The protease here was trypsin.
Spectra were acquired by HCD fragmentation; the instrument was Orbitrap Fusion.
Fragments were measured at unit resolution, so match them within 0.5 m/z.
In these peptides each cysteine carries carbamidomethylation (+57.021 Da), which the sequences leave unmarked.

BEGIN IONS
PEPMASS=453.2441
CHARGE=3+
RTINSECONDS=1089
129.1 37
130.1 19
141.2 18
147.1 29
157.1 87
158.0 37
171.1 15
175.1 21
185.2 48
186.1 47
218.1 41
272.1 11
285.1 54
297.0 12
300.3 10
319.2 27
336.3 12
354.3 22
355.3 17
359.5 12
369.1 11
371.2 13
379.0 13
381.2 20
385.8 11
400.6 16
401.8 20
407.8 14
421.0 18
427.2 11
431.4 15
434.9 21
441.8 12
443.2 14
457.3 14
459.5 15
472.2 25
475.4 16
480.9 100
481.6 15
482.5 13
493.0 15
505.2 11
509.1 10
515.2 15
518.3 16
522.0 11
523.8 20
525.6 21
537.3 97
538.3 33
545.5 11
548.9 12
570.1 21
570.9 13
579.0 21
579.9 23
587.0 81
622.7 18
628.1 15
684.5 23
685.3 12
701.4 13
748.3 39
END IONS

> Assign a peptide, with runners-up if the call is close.
NAVLGTTPEGSRR
Probability: 99%

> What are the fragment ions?
480.9: y9^2
537.3: y10^2
157.1: y1-H2O
587.0: y11^2
285.1: b3
175.1: y1
401.8: y7^2
381.2: b4-NH3
622.7: y12^2
475.4: y4
457.3: y4-H2O
701.4: y6

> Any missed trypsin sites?
Count: 1. Location: after R12.

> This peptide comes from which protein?
Peptidase M48 domain-containing protein (TK0001_2420, A0A2N9ANZ3), residues 333 to 345; the same sequence is also encoded elsewhere (other genes: 1).